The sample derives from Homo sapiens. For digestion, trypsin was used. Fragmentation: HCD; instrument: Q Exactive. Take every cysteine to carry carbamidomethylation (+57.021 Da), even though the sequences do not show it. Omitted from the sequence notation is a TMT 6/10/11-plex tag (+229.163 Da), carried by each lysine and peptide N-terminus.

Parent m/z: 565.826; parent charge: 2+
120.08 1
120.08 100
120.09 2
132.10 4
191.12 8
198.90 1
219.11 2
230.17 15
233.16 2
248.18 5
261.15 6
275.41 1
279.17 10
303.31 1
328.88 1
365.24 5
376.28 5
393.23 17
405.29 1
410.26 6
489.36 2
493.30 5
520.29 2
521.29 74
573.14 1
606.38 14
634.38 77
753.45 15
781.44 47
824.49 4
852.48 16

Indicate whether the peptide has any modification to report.
No, none.

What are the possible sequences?
YQLFAFI
Reliability: 99%
Close rivals: none found

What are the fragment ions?
Imm-F 120.08, b3 634.38, b2 521.29, b4 781.44, b1 393.23, b5 852.48, a4 753.45, tag ion 230.17, a3 606.38, y2 279.17, internal FA-CO 191.12, a1 365.24, a2 493.30, y1 132.10, a5 824.49, internal FA 219.11

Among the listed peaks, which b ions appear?
b1, b2, b3, b4 and b5.

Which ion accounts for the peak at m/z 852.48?
At m/z 852.48 the ion is b5, which denotes the first 5 residues (YQLFA), charge 1+.

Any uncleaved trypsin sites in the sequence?
The peptide contains none.